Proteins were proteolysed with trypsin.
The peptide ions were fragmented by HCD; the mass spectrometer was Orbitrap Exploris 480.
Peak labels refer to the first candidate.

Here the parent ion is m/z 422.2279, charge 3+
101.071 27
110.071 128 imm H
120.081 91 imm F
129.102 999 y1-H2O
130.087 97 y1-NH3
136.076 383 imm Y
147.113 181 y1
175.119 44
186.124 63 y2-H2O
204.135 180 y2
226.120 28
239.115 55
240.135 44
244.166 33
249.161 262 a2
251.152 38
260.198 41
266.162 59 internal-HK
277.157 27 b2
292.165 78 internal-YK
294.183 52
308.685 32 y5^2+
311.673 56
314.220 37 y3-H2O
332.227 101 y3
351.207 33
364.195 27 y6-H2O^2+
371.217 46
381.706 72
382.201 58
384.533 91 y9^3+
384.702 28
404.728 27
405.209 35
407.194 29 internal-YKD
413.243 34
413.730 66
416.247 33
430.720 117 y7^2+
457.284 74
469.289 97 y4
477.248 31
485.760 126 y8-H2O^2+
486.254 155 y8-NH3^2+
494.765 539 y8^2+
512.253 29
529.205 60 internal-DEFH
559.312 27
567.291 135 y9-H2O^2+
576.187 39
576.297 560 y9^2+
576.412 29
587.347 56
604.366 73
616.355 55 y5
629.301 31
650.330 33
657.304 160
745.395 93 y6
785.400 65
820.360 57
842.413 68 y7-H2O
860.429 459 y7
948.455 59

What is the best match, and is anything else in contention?
IYKDEFHKGK 99%